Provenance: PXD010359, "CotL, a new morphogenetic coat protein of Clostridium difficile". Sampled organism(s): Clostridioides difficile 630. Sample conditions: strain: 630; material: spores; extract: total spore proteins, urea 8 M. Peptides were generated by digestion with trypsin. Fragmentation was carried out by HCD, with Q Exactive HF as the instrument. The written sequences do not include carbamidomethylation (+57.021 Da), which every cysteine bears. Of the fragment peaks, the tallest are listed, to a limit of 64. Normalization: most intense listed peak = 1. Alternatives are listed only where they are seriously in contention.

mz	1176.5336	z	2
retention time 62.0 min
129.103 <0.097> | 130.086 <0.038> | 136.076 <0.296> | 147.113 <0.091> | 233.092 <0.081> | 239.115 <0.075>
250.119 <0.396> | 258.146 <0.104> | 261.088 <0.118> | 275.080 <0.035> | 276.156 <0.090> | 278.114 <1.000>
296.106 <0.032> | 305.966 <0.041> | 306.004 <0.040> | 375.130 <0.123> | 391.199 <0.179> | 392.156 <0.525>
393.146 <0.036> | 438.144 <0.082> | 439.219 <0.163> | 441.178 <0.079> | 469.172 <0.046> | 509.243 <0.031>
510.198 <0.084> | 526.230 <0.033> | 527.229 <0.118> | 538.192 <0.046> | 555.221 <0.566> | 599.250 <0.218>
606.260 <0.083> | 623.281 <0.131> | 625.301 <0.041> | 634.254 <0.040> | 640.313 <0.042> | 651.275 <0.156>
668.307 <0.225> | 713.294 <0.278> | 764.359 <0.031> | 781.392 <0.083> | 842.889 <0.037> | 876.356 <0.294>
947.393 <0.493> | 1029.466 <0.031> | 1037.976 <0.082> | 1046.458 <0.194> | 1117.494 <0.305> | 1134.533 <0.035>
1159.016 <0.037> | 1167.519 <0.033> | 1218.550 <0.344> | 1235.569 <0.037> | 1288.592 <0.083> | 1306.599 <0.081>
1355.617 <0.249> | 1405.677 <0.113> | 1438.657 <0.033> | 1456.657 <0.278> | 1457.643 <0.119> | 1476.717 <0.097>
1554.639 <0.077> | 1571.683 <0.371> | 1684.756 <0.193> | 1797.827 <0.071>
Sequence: NYNYLIDTHTAVAYNCYEK
Estimated confidence: very strong, 99%
Alternative assignments: none
Modifications: only the fixed ones | Elemental formula: C105H150N26O34S | Error: -0.1 ppm | Species: Clostridioides difficile | Observed mass: 2351.053 Da | Residues whose order the peaks leave open: N1-Y2
Annotated peaks: 129.103 (y1-H2O), 130.086 (y1-NH3), 136.076 (imm Y), 147.113 (y1), 239.115 (TH internal), 250.119 (a2), 258.146 (y2-H2O), 261.088 (b2-NH3), 275.080 (NC internal), 276.156 (y2), 278.114 (b2), 375.130 (b3-NH3), 391.199 (NYL internal), 392.156 (b3), 438.144 (YNC internal), 439.219 (y3), 441.178 (YNY internal), 527.229 (a4), 538.192 (b4-NH3), 555.221 (b4), 599.250 (y4), 640.313 (a5), 651.275 (b5-NH3), 668.307 (b5), 713.294 (y5), 764.359 (b6-NH3), 781.392 (b6), 842.889 (y14 2+), 876.356 (y6), 947.393 (y7), 1029.466 (y17-NH3 2+), 1037.976 (y17 2+), 1046.458 (y8), 1117.494 (y9), 1134.533 (b9), 1167.519 (parent-H2O 2+), 1218.550 (y10), 1235.569 (b10), 1288.592 (b11-H2O), 1306.599 (b11), 1355.617 (y11), 1405.677 (b12), 1438.657 (y12-H2O), 1456.657 (y12), 1476.717 (b13), 1554.639 (y13-NH3), 1571.683 (y13), 1684.756 (y14), 1797.827 (y15)